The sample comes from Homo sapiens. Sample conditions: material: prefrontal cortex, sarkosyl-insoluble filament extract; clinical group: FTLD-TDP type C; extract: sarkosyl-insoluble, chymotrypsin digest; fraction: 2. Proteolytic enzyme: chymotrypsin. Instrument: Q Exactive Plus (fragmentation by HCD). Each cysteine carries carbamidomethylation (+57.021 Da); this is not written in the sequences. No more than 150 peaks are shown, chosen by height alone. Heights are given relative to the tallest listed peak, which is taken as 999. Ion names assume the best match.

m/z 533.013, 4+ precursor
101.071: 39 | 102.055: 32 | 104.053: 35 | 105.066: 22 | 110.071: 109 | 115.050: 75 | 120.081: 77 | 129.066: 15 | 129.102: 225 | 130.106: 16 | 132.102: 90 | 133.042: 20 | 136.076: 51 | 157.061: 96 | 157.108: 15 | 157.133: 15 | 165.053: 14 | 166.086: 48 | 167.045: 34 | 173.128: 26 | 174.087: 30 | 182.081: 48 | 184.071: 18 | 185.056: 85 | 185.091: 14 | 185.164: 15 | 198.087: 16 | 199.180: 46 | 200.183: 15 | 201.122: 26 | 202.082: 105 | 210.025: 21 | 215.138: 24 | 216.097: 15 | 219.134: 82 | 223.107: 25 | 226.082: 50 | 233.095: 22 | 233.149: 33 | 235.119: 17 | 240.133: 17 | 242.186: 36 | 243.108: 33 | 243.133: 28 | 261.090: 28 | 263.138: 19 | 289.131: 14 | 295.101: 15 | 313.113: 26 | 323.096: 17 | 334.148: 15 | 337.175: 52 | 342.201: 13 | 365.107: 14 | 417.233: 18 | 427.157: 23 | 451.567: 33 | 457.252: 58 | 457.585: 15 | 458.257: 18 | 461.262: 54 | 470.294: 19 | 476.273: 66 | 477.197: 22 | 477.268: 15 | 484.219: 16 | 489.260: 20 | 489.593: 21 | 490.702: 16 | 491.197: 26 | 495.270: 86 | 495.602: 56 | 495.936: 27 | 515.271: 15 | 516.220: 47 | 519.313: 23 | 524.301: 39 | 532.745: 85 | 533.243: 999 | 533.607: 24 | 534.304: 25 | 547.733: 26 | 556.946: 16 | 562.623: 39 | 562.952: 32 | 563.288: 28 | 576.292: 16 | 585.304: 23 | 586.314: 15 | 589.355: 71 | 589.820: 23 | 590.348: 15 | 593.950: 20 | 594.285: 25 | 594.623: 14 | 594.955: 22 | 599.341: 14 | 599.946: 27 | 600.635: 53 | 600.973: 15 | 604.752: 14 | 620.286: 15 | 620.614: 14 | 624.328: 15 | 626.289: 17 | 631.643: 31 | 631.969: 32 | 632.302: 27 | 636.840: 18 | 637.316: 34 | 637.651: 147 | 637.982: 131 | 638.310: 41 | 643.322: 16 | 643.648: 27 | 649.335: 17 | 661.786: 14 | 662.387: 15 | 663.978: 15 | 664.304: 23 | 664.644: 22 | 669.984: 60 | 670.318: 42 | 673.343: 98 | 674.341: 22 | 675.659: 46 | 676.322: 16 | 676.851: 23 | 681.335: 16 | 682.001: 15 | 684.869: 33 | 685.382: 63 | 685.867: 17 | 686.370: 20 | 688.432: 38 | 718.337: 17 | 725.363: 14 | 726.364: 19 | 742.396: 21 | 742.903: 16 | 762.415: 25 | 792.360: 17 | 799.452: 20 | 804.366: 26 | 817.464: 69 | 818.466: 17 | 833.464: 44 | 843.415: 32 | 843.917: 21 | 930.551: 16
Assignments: 132.102 [y_1 +L] | 219.134 [y_2 +S] | 476.273 [y_4 +KE] | 589.355 [y_5 +L] | 688.432 [y_6 +V] | 817.464 [y_7 +E] | 930.551 [y_8 +I] | 662.387 [y_11(2+) +KQH] | 742.396 [y_12(2+) +C] | 495.270 [y_12(3+)] | 562.623 [y_14(3+) +SD] | 600.635 [y_15(3+) +N] | 643.322 [y_16(3+) +Q] | 681.335 [y_17(3+) +N] | 202.082 [b_2 +SN] | 201.122 [y_2-H2O] | 458.257 [y_4-H2O] | 799.452 [y_7-H2O] | 589.820 [y_10-NH3(2+)] | 184.071 [b_2-H2O] | 185.056 [b_2-NH3] | 313.113 [b_3-NH3] | 427.157 [b_4-NH3] | 174.087 [a_2] | 342.201 [internal IEV] | 470.294 [internal EVLK] | 101.071 [Imm-Q] | 102.055 [Imm-E] | 110.071 [Imm-H] | 133.042 [Imm-C(cam)] | 495.602 [y_12(3+) 13C] | 495.936 [y_12(3+) 13C2] | 600.973 [y_15(3+) 13C] | 742.903 [y_12(2+) 13C] | 818.466 [y_7 13C]
Candidates, best first:
1. SNQNSDCKQHIEVLKESL	confident
Modified residues: only the fixed ones
Share of listed intensity explained: 24%
Backbone bonds with an ion: 13 of 17
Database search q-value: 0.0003
Source protein: ERC protein 2 (ERC2, O15083)
Protein positions: 461-478
Species: Homo sapiens
Neutral mass: 2128.023 Da
Order taken from the database: S5-D6, K8-H10, K15-E16